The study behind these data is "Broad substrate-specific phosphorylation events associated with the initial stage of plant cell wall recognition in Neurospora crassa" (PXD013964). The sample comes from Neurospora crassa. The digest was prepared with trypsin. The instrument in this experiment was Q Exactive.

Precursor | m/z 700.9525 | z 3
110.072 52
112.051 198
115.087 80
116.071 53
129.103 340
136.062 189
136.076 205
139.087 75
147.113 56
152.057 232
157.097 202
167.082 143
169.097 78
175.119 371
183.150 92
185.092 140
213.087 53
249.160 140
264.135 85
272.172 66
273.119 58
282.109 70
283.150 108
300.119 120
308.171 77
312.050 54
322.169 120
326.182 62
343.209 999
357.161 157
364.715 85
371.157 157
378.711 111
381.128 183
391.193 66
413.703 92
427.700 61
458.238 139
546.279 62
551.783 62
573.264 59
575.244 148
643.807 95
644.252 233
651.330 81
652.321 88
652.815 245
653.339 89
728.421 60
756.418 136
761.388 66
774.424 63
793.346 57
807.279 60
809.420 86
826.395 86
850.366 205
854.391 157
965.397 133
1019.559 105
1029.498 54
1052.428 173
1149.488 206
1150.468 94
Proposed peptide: GRS[+79.9663]PPS[+79.9663]PLPSDGGYDDPAR
Reliability: high
PTMs: phosphorylation on S3 and phosphorylation on S6; Intensity explained: 51%; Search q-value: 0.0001; Source protein: Protein kinase domain-containing protein (NCU05260, V5IQQ2); Protein positions: 742-760; Neutral mass: 2099.836 Da; Order taken from the database: G1-S3, P4-L8, G13-Y14, P17-A18
Fragment matches:
y3: 343.209
y1: 175.119
b6-H3PO4: 644.252
y11: 1149.488
y8: 850.366
immonium Y: 136.076
internal PS-CO: 157.097
b3: 381.128
y10: 1052.428
b8-H3PO4: 854.391
b7-H3PO4++: 371.157
internal PS-H2O: 167.082
internal PS: 185.092
y4: 458.238
y9: 965.397
internal PSD: 300.119
b3-H3PO4: 283.150
internal PA: 169.097
internal PSD-H2O: 282.109
y3-NH3: 326.182
b8-H3PO4++: 427.700
y5: 573.264
y7: 793.346
internal DP: 213.087